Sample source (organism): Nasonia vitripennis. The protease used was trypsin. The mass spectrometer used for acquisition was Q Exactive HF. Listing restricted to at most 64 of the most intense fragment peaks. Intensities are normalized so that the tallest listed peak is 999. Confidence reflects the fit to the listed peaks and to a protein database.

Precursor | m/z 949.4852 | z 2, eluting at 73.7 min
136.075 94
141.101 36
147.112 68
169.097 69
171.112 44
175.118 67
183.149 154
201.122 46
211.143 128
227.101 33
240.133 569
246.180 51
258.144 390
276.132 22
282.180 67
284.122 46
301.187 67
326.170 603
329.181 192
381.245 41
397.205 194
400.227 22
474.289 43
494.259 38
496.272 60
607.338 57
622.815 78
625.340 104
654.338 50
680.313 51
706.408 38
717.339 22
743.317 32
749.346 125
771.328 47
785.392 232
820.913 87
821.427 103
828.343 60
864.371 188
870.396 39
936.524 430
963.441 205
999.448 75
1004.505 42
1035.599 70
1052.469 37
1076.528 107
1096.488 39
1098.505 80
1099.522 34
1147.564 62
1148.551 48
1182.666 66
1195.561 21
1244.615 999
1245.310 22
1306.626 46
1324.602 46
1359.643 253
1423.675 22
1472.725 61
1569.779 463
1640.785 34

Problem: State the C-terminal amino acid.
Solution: K, lysine.

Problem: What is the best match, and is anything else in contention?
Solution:
  ASVAPLDPALVDC(+57.02)DVEVK: 0.99

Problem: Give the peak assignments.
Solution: 141.101 = int AP-CO, 147.112 = y1, 169.097 = int AP, 171.112 = int VA, 183.149 = int PL-CO, 211.143 = int PL, 240.133 = b3-H2O, 246.180 = y2, 258.144 = b3, 282.180 = int APL, 284.122 = int DPA, 301.187 = a4, 326.170 = int PLD, 329.181 = b4, 397.205 = int APLD, 474.289 = y4, 494.259 = int PLDPA, 496.272 = int PALVD, 622.815 = y11^2+, 654.338 = b7, 749.346 = y6, 785.392 = y14^2+, 820.913 = y15^2+, 864.371 = y7, 963.441 = y8, 1076.528 = y9, 1147.564 = y10, 1244.615 = y11, 1359.643 = y12, 1472.725 = y13, 1569.779 = y14

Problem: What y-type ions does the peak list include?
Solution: y1, y2, y4, y6, y7, y8, y9, y10, y11, y12, y13, y14 and y15.

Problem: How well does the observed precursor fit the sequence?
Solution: The error is +2.9 ppm relative to the theoretical m/z of 949.4824.

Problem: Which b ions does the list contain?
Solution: b3, b4 and b7.

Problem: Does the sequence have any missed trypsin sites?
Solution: None.